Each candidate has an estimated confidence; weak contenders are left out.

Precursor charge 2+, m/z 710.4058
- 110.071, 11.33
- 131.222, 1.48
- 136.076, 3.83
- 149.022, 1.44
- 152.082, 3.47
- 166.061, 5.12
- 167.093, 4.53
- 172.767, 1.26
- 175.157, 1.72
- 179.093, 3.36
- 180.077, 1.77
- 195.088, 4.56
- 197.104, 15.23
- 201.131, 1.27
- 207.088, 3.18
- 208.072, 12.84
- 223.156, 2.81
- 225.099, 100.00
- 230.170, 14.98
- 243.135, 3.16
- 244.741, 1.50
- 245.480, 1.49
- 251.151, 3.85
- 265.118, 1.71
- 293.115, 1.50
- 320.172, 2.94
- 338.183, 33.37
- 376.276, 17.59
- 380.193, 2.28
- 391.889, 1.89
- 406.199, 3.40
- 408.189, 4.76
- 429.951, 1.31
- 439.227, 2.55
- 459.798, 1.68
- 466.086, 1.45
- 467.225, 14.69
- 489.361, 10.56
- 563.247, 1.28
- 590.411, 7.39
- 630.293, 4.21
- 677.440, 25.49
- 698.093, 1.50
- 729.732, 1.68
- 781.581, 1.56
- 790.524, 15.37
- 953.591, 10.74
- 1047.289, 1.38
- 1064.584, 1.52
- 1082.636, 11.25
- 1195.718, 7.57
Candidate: SHLEYLSTLK[+229.1629] 99%
Modified residues: a TMT 6/10/11-plex tag on K10
Chemical formula: C62[13C]4H107N14[15N]O19
Theoretical neutral mass: 1418.7972 Da
Precursor neutral mass: 1418.797 Da
Assignments:
- 110.071, 11.33 <Imm-H>
- 131.222, 1.48 <unknown>
- 136.076, 3.83 <Imm-Y>
- 149.022, 1.44 <unknown>
- 152.082, 3.47 <unknown>
- 166.061, 5.12 <unknown>
- 167.093, 4.53 <unknown>
- 172.767, 1.26 <unknown>
- 175.157, 1.72 <unknown>
- 179.093, 3.36 <unknown>
- 180.077, 1.77 <unknown>
- 195.088, 4.56 <unknown>
- 197.104, 15.23 <a2>
- 201.131, 1.27 <unknown>
- 207.088, 3.18 <b2-H2O>
- 208.072, 12.84 <unknown>
- 223.156, 2.81 <int(HL-CO)>
- 225.099, 100.00 <b2>
- 230.170, 14.98 <tag ion>
- 243.135, 3.16 <int(LE)>
- 244.741, 1.50 <unknown>
- 245.480, 1.49 <unknown>
- 251.151, 3.85 <int(HL)>
- 265.118, 1.71 <int(EY-CO)>
- 293.115, 1.50 <int(EY)>
- 320.172, 2.94 <b3-H2O>
- 338.183, 33.37 <b3>
- 376.276, 17.59 <y1>
- 380.193, 2.28 <int(HLE)>
- 391.889, 1.89 <unknown>
- 406.199, 3.40 <int(LEY)>
- 408.189, 4.76 <unknown>
- 429.951, 1.31 <unknown>
- 439.227, 2.55 <unknown>
- 459.798, 1.68 <unknown>
- 466.086, 1.45 <unknown>
- 467.225, 14.69 <b4>
- 489.361, 10.56 <y2>
- 563.247, 1.28 <unknown>
- 590.411, 7.39 <y3>
- 630.293, 4.21 <b5>
- 677.440, 25.49 <y4>
- 698.093, 1.50 <unknown>
- 729.732, 1.68 <unknown>
- 781.581, 1.56 <unknown>
- 790.524, 15.37 <y5>
- 953.591, 10.74 <y6>
- 1047.289, 1.38 <unknown>
- 1064.584, 1.52 <unknown>
- 1082.636, 11.25 <y7>
- 1195.718, 7.57 <y8>

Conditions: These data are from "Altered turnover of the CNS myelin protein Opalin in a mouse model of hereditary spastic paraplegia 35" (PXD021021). organism=Mus musculus. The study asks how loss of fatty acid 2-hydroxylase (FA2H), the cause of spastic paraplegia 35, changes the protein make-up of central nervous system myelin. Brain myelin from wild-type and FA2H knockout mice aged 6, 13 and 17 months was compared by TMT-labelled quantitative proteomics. Myelin purified from brain by sucrose gradient; acetone precipitation, DTT reduction, acrylamide alkylation, trypsin digestion, TMTsixplex labelling, OFFGEL fractionation (12 fractions), StageTip desalting; Easy-nLC C18 60 min gradient, Orbitrap Velos HCD top10. Cleaved with trypsin. Instrument | LTQ Orbitrap Velos. Charge deconvolution was applied to those fragments whose charge was readable.